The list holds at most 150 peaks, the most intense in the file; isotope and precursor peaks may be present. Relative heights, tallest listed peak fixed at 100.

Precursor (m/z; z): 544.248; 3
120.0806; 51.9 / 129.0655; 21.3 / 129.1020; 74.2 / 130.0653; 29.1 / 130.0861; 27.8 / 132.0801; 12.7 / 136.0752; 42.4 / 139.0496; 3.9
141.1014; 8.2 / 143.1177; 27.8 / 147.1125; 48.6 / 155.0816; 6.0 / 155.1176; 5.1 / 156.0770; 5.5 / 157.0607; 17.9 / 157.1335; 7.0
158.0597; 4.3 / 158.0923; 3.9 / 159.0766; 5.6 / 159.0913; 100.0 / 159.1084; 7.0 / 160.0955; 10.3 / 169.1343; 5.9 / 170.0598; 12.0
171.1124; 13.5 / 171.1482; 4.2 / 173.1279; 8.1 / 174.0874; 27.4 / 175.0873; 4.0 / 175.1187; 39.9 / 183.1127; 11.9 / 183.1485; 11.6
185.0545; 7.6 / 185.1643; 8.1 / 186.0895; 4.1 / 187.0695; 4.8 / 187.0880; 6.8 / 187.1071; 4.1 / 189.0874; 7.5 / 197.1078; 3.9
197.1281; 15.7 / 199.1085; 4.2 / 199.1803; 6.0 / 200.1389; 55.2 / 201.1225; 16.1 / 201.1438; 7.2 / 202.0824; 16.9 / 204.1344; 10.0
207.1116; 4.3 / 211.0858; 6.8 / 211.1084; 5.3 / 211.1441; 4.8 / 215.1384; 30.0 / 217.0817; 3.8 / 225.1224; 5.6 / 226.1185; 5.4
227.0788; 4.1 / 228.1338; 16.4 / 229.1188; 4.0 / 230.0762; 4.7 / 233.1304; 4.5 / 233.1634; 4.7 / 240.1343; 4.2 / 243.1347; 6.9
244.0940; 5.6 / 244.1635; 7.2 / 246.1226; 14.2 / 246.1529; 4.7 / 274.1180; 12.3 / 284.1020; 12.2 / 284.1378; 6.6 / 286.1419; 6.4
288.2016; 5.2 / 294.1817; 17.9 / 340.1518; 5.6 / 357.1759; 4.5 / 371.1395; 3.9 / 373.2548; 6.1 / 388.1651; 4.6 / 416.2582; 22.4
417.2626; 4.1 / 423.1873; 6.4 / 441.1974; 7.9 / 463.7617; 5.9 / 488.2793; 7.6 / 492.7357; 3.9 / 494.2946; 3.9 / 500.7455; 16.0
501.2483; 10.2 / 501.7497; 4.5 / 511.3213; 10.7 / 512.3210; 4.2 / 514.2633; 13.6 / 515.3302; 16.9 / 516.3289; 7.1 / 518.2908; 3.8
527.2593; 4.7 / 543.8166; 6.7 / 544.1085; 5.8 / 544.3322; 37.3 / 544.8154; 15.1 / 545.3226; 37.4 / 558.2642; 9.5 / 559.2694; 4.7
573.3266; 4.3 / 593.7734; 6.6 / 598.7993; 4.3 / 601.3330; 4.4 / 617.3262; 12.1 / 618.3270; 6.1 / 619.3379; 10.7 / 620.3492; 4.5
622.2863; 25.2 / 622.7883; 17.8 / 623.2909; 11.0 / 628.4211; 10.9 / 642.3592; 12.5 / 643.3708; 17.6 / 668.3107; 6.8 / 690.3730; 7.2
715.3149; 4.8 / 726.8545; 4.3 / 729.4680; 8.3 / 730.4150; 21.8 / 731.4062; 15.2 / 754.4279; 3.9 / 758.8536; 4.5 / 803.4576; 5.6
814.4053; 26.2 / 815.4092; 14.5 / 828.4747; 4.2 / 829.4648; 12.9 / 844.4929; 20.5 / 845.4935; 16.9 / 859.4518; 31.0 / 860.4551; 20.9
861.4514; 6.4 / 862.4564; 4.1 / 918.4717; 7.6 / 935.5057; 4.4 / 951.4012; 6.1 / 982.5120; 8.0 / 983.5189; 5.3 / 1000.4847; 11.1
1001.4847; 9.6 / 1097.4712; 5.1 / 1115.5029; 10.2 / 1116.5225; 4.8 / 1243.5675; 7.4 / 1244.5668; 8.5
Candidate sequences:
#1 NSWGADWGDKGYFK (prob. 99%)
Calculated monoisotopic mass: 1629.7212 Da
Explained intensity: 36%
Cleavages seen: 11 of 13
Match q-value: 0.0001
Observed mass: 1629.722 Da
Peak identities: imm F (120.0806); y(1)-H2O (129.1020); y(1)-NH3 (130.0861); imm Y (136.0752); y(1) (147.1125); imm W (159.0913); imm W isotope (160.0955); a(2) (174.0874); b(2)-NH3 (185.0545); b(2) (202.0824); int. GAD (244.0940); y(2) (294.1817); b(3)-NH3 (371.1395); b(3) (388.1651); y(8)++ (500.7455); y(8)++ isotope (501.2483); y(8)++ 2nd isotope (501.7497); y(4) (514.2633); y(9)++ (558.2642); y(10)++ (593.7734); y(11)++ (622.2863); y(11)++ isotope (622.7883); y(11)++ 2nd isotope (623.2909); y(5) (642.3592); y(12)++ (715.3149); y(13)++ (758.8536); y(7) (814.4053); y(7) isotope (815.4092); y(8) (1000.4847); y(8) isotope (1001.4847); y(9) (1115.5029); y(11) (1243.5675); y(11) isotope (1244.5668)
Probable second peptide in the scan: NLELEDVVR [z=2] - y(1) (175.1187); b(2) (228.1338); b(3) (357.1759); y(3) (373.2548); y(4) (488.2793); y(5) (617.3262); y(7) (859.4518)

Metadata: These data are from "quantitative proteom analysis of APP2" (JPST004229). This sample is of Arabidopsis thaliana origin. The enzyme used for digestion was trypsin. For these measurements the instrument was Orbitrap Exploris 480 and fragmentation was done by HCD.